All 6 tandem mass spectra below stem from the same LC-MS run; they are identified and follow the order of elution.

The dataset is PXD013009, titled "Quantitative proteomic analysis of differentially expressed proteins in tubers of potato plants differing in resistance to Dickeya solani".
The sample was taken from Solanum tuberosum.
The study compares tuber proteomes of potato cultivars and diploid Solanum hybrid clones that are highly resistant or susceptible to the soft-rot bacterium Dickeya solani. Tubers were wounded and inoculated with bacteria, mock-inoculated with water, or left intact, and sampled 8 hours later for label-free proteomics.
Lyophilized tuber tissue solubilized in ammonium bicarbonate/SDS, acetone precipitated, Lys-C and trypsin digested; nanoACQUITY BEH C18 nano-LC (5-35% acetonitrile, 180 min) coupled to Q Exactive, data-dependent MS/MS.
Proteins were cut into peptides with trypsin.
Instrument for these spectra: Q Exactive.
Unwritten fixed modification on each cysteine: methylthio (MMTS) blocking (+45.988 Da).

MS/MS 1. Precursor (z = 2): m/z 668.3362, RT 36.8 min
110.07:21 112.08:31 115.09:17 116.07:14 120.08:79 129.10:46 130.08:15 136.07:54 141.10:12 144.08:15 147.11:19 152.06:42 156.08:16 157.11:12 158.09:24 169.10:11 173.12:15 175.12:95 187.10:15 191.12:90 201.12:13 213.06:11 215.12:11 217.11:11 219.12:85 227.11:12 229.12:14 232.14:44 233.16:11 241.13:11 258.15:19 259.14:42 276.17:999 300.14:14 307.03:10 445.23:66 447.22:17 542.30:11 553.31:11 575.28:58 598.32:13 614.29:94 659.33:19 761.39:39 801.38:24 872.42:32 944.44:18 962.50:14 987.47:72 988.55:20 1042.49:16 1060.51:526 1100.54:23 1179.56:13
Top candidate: AFIDASRPSDTR (0.90)
Mods: none; Cleavages seen: 5 of 11
Peak identities:
110.07 21 n/a
112.08 31 n/a
115.09 17 n/a
116.07 14 n/a
120.08 79 immonium F
129.10 46 n/a
130.08 15 n/a
136.07 54 n/a
141.10 12 n/a
144.08 15 n/a
147.11 19 n/a
152.06 42 n/a
156.08 16 n/a
157.11 12 n/a
158.09 24 y1-NH3
169.10 11 n/a
173.12 15 n/a
175.12 95 y1
187.10 15 n/a
191.12 90 a2
201.12 13 internal-ID-CO
213.06 11 n/a
215.12 11 n/a
217.11 11 n/a
219.12 85 b2
227.11 12 n/a
229.12 14 internal-ID
232.14 44 n/a
233.16 11 n/a
241.13 11 n/a
258.15 19 n/a
259.14 42 y2-NH3
276.17 999 y2
300.14 14 n/a
307.03 10 n/a
445.23 66 y8²⁺
447.22 17 b4
542.30 11 n/a
553.31 11 n/a
575.28 58 y5
598.32 13 n/a
614.29 94 n/a
659.33 19 prec-H2O²⁺
761.39 39 b7
801.38 24 y7-NH3
872.42 32 y8-NH3
944.44 18 n/a
962.50 14 n/a
987.47 72 n/a
988.55 20 n/a
1042.49 16 b10-H2O
1060.51 526 b10
1100.54 23 y10-NH3
1179.56 13 n/a

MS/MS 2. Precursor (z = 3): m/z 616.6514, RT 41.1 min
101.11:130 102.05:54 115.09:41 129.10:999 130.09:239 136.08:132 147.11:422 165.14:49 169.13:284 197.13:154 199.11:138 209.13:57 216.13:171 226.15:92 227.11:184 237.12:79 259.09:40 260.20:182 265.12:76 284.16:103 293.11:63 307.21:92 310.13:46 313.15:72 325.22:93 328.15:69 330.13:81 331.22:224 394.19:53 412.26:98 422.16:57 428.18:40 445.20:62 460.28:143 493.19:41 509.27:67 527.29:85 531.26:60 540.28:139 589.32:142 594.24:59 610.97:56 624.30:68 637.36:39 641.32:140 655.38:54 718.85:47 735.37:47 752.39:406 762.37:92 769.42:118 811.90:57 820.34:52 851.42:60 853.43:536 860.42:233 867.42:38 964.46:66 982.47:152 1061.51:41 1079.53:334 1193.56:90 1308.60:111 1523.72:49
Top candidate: KPVSKDNPETYEEALK (0.99)
Mods: none; Cleavages seen: 14 of 15
Peak identities:
101.11 130 a1
102.05 54 immonium E
115.09 41 n/a
129.10 999 y1-H2O
130.09 239 y1-NH3
136.08 132 immonium Y
147.11 422 y1
165.14 49 n/a
169.13 284 internal-PV-CO
197.13 154 internal-PV
199.11 138 n/a
209.13 57 b2-NH3
216.13 171 internal-SK
226.15 92 n/a
227.11 184 n/a
237.12 79 internal-TY-CO
259.09 40 internal-EE
260.20 182 y2
265.12 76 internal-TY
284.16 103 n/a
293.11 63 internal-YE
307.21 92 n/a
310.13 46 n/a
313.15 72 n/a
325.22 93 b3
328.15 69 n/a
330.13 81 internal-EEA
331.22 224 n/a
394.19 53 n/a
412.26 98 b4
422.16 57 internal-YEE
428.18 40 n/a
445.20 62 internal-SKDN
460.28 143 y4
493.19 41 internal-YEEA
509.27 67 n/a
527.29 85 internal-PVSKD
531.26 60 y9-H2O²⁺
540.28 139 n/a
589.32 142 y5
594.24 59 n/a
610.97 56 prec-NH3³⁺
624.30 68 n/a
637.36 39 b6-H2O
641.32 140 internal-PVSKDN
655.38 54 b6
718.85 47 y12²⁺
735.37 47 n/a
752.39 406 y6
762.37 92 y13²⁺
769.42 118 b7
811.90 57 y14²⁺
820.34 52 n/a
851.42 60 b15²⁺
853.43 536 y7
860.42 233 y15²⁺
867.42 38 n/a
964.46 66 y8-H2O
982.47 152 y8
1061.51 41 y9-H2O
1079.53 334 y9
1193.56 90 y10
1308.60 111 y11
1523.72 49 y13

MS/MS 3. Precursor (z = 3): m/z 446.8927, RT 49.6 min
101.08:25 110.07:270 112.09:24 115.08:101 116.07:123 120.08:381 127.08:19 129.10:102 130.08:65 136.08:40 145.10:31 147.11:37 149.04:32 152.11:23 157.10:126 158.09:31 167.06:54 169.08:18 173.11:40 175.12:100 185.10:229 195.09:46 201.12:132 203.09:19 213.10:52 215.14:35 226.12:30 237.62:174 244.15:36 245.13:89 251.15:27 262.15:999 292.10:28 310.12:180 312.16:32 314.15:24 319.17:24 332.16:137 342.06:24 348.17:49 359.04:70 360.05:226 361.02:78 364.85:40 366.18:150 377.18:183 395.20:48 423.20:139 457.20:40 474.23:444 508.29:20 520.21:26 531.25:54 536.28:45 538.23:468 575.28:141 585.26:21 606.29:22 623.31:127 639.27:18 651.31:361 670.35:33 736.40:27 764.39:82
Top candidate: DIHGDILTPDSR (0.99)
Mods: none; Cleavages seen: 9 of 11
Peak identities:
101.08 25 n/a
110.07 270 immonium H
112.09 24 immonium R-NH3
115.08 101 n/a
116.07 123 n/a
120.08 381 n/a
127.08 19 n/a
129.10 102 n/a
130.08 65 n/a
136.08 40 n/a
145.10 31 n/a
147.11 37 n/a
149.04 32 n/a
152.11 23 n/a
157.10 126 n/a
158.09 31 n/a
167.06 54 n/a
169.08 18 n/a
173.11 40 n/a
175.12 100 y1
185.10 229 n/a
195.09 46 internal-HG
201.12 132 a2
203.09 19 n/a
213.10 52 n/a
215.14 35 internal-LT
226.12 30 n/a
237.62 174 y4²⁺
244.15 36 n/a
245.13 89 y2-NH3
251.15 27 internal-IH
262.15 999 y2
292.10 28 n/a
310.12 180 internal-HGD
312.16 32 n/a
314.15 24 n/a
319.17 24 n/a
332.16 137 n/a
342.06 24 n/a
348.17 49 b3-H2O
359.04 70 n/a
360.05 226 n/a
361.02 78 n/a
364.85 40 n/a
366.18 150 b3
377.18 183 y3
395.20 48 a4
423.20 139 b4
457.20 40 y4-NH3
474.23 444 y4
508.29 20 n/a
520.21 26 b5-H2O
531.25 54 n/a
536.28 45 n/a
538.23 468 b5
575.28 141 y5
585.26 21 n/a
606.29 22 n/a
623.31 127 a6
639.27 18 n/a
651.31 361 b6
670.35 33 y6-H2O
736.40 27 a7
764.39 82 b7

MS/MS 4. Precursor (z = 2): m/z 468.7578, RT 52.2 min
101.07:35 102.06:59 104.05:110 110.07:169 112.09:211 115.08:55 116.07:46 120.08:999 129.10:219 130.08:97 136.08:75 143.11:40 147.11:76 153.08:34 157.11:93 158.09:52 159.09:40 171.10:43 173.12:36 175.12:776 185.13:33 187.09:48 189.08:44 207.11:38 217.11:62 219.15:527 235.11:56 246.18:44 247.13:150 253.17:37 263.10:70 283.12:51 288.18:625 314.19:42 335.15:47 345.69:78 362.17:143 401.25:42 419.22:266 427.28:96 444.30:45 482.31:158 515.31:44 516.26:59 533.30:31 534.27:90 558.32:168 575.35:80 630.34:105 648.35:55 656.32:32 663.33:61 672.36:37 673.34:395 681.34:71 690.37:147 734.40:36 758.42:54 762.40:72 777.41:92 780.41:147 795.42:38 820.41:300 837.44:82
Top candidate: VFDMLRR (0.98)
Mods: none; Cleavages seen: 5 of 6
Peak identities:
101.07 35 n/a
102.06 59 n/a
104.05 110 immonium M
110.07 169 n/a
112.09 211 immonium R-NH3
115.08 55 n/a
116.07 46 n/a
120.08 999 immonium F
129.10 219 n/a
130.08 97 n/a
136.08 75 n/a
143.11 40 n/a
147.11 76 n/a
153.08 34 n/a
157.11 93 y1-H2O
158.09 52 y1-NH3
159.09 40 n/a
171.10 43 n/a
173.12 36 n/a
175.12 776 y1
185.13 33 n/a
187.09 48 n/a
189.08 44 n/a
207.11 38 n/a
217.11 62 n/a
219.15 527 a2
235.11 56 internal-FD-CO
246.18 44 n/a
247.13 150 n/a
253.17 37 n/a
263.10 70 internal-FD
283.12 51 n/a
288.18 625 y4²⁺
314.19 42 y2-NH3
335.15 47 n/a
345.69 78 y5²⁺
362.17 143 b3
401.25 42 n/a
419.22 266 y6²⁺
427.28 96 y3-NH3
444.30 45 y3
482.31 158 n/a
515.31 44 n/a
516.26 59 n/a
533.30 31 n/a
534.27 90 n/a
558.32 168 y4-NH3
575.35 80 y4
630.34 105 n/a
648.35 55 n/a
656.32 32 n/a
663.33 61 n/a
672.36 37 y5-H2O
673.34 395 y5-NH3
681.34 71 n/a
690.37 147 y5
734.40 36 a6
758.42 54 n/a
762.40 72 b6
777.41 92 n/a
780.41 147 n/a
795.42 38 n/a
820.41 300 y6-NH3
837.44 82 y6

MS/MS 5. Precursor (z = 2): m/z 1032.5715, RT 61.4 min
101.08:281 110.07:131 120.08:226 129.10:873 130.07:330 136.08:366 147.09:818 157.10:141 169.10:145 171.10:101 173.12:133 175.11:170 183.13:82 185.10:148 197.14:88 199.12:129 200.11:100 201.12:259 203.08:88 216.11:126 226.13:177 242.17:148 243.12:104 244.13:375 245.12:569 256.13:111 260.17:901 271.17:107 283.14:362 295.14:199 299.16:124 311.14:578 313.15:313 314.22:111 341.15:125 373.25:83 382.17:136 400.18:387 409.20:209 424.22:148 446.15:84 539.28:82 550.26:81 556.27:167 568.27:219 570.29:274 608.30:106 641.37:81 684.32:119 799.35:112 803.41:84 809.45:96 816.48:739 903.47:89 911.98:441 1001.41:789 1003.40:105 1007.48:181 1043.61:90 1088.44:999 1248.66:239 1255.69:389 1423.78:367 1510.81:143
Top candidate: KIPSQSPAPDQVPASTSLIK (0.90)
Mods: none; Cleavages seen: 6 of 19
Peak identities:
101.08 281 n/a
110.07 131 n/a
120.08 226 n/a
129.10 873 y1-H2O
130.07 330 n/a
136.08 366 n/a
147.09 818 n/a
157.10 141 n/a
169.10 145 n/a
171.10 101 n/a
173.12 133 n/a
175.11 170 n/a
183.13 82 n/a
185.10 148 n/a
197.14 88 n/a
199.12 129 n/a
200.11 100 n/a
201.12 259 n/a
203.08 88 n/a
216.11 126 n/a
226.13 177 n/a
242.17 148 n/a
243.12 104 n/a
244.13 375 n/a
245.12 569 n/a
256.13 111 n/a
260.17 901 n/a
271.17 107 n/a
283.14 362 n/a
295.14 199 n/a
299.16 124 n/a
311.14 578 n/a
313.15 313 n/a
314.22 111 n/a
341.15 125 n/a
373.25 83 n/a
382.17 136 n/a
400.18 387 n/a
409.20 209 n/a
424.22 148 n/a
446.15 84 n/a
539.28 82 n/a
550.26 81 n/a
556.27 167 n/a
568.27 219 n/a
570.29 274 n/a
608.30 106 n/a
641.37 81 b6
684.32 119 n/a
799.35 112 n/a
803.41 84 n/a
809.45 96 b8
816.48 739 y8
903.47 89 y18-NH3²⁺
911.98 441 y18²⁺
1001.41 789 n/a
1003.40 105 n/a
1007.48 181 n/a
1043.61 90 y10
1088.44 999 n/a
1248.66 239 b12
1255.69 389 y12
1423.78 367 y14
1510.81 143 y15

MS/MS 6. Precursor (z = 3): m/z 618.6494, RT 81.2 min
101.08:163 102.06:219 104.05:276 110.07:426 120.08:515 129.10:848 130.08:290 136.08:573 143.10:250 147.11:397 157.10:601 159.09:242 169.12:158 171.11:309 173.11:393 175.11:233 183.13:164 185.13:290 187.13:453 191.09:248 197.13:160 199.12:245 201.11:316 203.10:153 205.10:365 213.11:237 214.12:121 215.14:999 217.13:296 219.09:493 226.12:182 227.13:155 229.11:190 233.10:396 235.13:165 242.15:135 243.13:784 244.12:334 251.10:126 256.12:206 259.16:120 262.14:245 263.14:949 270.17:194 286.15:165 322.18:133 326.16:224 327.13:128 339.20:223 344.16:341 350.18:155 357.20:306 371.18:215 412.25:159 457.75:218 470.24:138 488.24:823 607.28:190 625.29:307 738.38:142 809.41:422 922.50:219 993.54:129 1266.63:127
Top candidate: IETMLGDTAIAIHPEDK (0.99)
Mods: none; Cleavages seen: 9 of 16; Protein match: valine--tRNA ligase (KY290_038242, A0ABQ7TXX3); Position in protein: 339-355; Protein's organism: Solanum tuberosum
Peak identities:
101.08 163 n/a
102.06 219 immonium E
104.05 276 immonium M
110.07 426 immonium H
120.08 515 n/a
129.10 848 n/a
130.08 290 n/a
136.08 573 n/a
143.10 250 n/a
147.11 397 n/a
157.10 601 n/a
159.09 242 n/a
169.12 158 n/a
171.11 309 n/a
173.11 393 n/a
175.11 233 n/a
183.13 164 n/a
185.13 290 n/a
187.13 453 n/a
191.09 248 n/a
197.13 160 n/a
199.12 245 n/a
201.11 316 n/a
203.10 153 n/a
205.10 365 n/a
213.11 237 n/a
214.12 121 n/a
215.14 999 a2
217.13 296 n/a
219.09 493 n/a
226.12 182 n/a
227.13 155 n/a
229.11 190 n/a
233.10 396 n/a
235.13 165 n/a
242.15 135 n/a
243.13 784 b2
244.12 334 n/a
251.10 126 n/a
256.12 206 n/a
259.16 120 n/a
262.14 245 y2
263.14 949 n/a
270.17 194 n/a
286.15 165 n/a
322.18 133 n/a
326.16 224 n/a
327.13 128 n/a
339.20 223 n/a
344.16 341 n/a
350.18 155 n/a
357.20 306 n/a
371.18 215 n/a
412.25 159 n/a
457.75 218 n/a
470.24 138 n/a
488.24 823 y4
607.28 190 y5-H2O
625.29 307 y5
738.38 142 y6
809.41 422 y7
922.50 219 y8
993.54 129 y9
1266.63 127 y12